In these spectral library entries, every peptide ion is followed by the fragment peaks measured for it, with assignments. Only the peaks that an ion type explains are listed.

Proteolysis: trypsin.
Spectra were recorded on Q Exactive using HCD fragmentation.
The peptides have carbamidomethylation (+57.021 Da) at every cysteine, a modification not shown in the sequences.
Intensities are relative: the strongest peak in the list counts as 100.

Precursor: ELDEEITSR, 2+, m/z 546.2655
<peaks>
102.056 ... 100 a1+
175.119 ... 21 y1+
215.139 ... 72 a2+
225.123 ... 24 b2-H2O+
243.134 ... 30 b2+
262.151 ... 13 y2+
340.152 ... 18 b3-H2O+
363.199 ... 58 y3+
476.286 ... 47 y4+
605.328 ... 42 y5+
734.371 ... 33 y6+
849.395 ... 78 y7+
</peaks>
Posterior probability: 0.99

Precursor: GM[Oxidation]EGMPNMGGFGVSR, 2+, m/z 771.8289
<peaks>
120.081 ... 4 imm(F)
175.119 ... 6 y1+
205.065 ... 9 b2+
262.150 ... 4 y2+
327.131 ... 5 b4-CH4SO+
334.108 ... 4 b3+
391.129 ... 6 b4+
418.241 ... 4 y4+
504.160 ... 4 b5-H2O+
511.251 ... 11 y10++
522.168 ... 5 b5+
622.333 ... 4 y6+
679.355 ... 12 y7+
810.400 ... 8 y8+
924.433 ... 5 y9+
1004.456 ... 4 y10-NH3+
1021.490 ... 100 y10+
1152.522 ... 5 y11+
1209.555 ... 10 y12+
1338.592 ... 6 y13+
</peaks>
Posterior probability: 0.99

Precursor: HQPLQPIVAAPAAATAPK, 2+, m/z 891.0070
<peaks>
101.072 ... 5 imm(Q)
110.072 ... 20 imm(H)
129.103 ... 5 y1-H2O+
130.087 ... 3 y1-NH3+
147.113 ... 9 y1+
169.098 ... 1 int(AP)
183.149 ... 3 int(PL-CO)
211.145 ... 4 int(PL)
226.157 ... 2 y2-H2O+
238.130 ... 2 a2+
240.135 ... 4 int(AAP)
242.151 ... 2 int(LQ)
244.166 ... 26 y2+
248.115 ... 9 b2-H2O+
249.098 ... 28 b2-NH3+
266.125 ... 100 b2+
311.174 ... 4 int(AAPA)
315.206 ... 4 y3+
339.203 ... 21 int(QPL)
399.227 ... 3 y9++
416.255 ... 3 y4+
452.291 ... 3 int(LQPI)
476.264 ... 6 b4+
487.293 ... 2 y5+
492.790 ... 2 b9++
528.304 ... 3 b10++
576.838 ... 1 b11++
604.319 ... 21 b5+
612.346 ... 2 b12++
644.378 ... 1 y14-H2O++
726.417 ... 16 y8+
758.462 ... 5 y16++
797.450 ... 8 y9+
813.474 ... 6 y17-H2O++
822.487 ... 2 y17++
868.492 ... 10 y10+
913.537 ... 3 b8+
967.554 ... 7 y11+
984.579 ... 2 b9+
1055.606 ... 11 b10+
1177.698 ... 45 y13+
1288.736 ... 2 y14-NH3+
1305.762 ... 4 y14+
1515.893 ... 50 y16+
1537.861 ... 3 b16+
1538.851 ... 5 b16+ isotope
</peaks>
Posterior probability: 0.99

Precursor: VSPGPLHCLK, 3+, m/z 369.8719
<peaks>
110.072 ... 100 imm(H)
129.103 ... 61 y1-H2O+
130.087 ... 58 y1-NH3+
133.044 ... 9 imm(C(cam))
147.113 ... 61 y1+
159.113 ... 56 a2+
187.108 ... 30 b2+
260.199 ... 10 y2+
307.838 ... 14 y8+++
384.215 ... 28 y6++
405.227 ... 4 int(GPLH)
412.728 ... 36 y7++
420.229 ... 20 y3+
461.253 ... 42 y8++
496.254 ... 9 y9-NH3++
504.773 ... 7 y9++
557.287 ... 29 y4+
670.369 ... 14 y5+
767.428 ... 18 y6+
824.445 ... 38 y7+
</peaks>
Posterior probability: 0.99

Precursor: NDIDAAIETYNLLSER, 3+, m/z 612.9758
<peaks>
102.056 ... 23 imm(E)
136.076 ... 100 imm(Y)
157.134 ... 10 int(AI-CO)
158.093 ... 3 y1-NH3+
159.076 ... 5 int(DA-CO)
173.128 ... 3 int(LS-CO)
175.119 ... 30 y1+
185.129 ... 5 int(AI)
187.072 ... 10 int(DA)
200.140 ... 9 int(NL-CO)
201.123 ... 14 int(LS)
202.082 ... 15 a2+
215.140 ... 10 int(IE-CO)
228.136 ... 5 int(NL)
229.119 ... 11 int(DI)
230.078 ... 42 b2+
243.135 ... 4 int(IE)
258.109 ... 27 int(DAA)
278.114 ... 9 int(YN)
300.156 ... 5 int(IDA)
304.163 ... 5 y2+
343.158 ... 18 b3+
371.192 ... 9 int(IDAA)
374.166 ... 3 y3-NH3+
391.195 ... 52 y3+
415.185 ... 4 int(DIDA)
458.189 ... 5 b4+
504.278 ... 68 y4+
529.224 ... 5 b5+
572.272 ... 5 a6+
583.243 ... 10 b6-NH3+
600.262 ... 31 b6+
617.365 ... 31 y5+
713.351 ... 13 b7+
714.371 ... 11 y6-NH3+
731.407 ... 73 y6+
842.393 ... 3 b8+
877.443 ... 5 y7-NH3+
894.466 ... 32 y7+
995.516 ... 32 y8+
1106.548 ... 12 y9-H2O+
1107.531 ... 13 y9-NH3+
1124.562 ... 27 y9+
1237.634 ... 3 y10+
</peaks>
Posterior probability: 0.90

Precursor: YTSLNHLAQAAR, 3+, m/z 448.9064
<peaks>
101.072 ... 11 imm(Q)
110.072 ... 37 imm(H)
112.087 ... 4 imm(R-NH3)
136.076 ... 60 imm(Y)
158.093 ... 13 y1-NH3+
175.119 ... 100 y1+
237.123 ... 11 a2+
383.721 ... 5 y7++
440.742 ... 6 y8++
447.228 ... 4 b4-H2O+
516.291 ... 16 y5+
532.287 ... 4 y10-NH3++
540.800 ... 9 y10++
591.324 ... 6 y11++
629.376 ... 12 y6+
766.436 ... 6 y7+
880.477 ... 4 y8+
</peaks>
Posterior probability: 0.99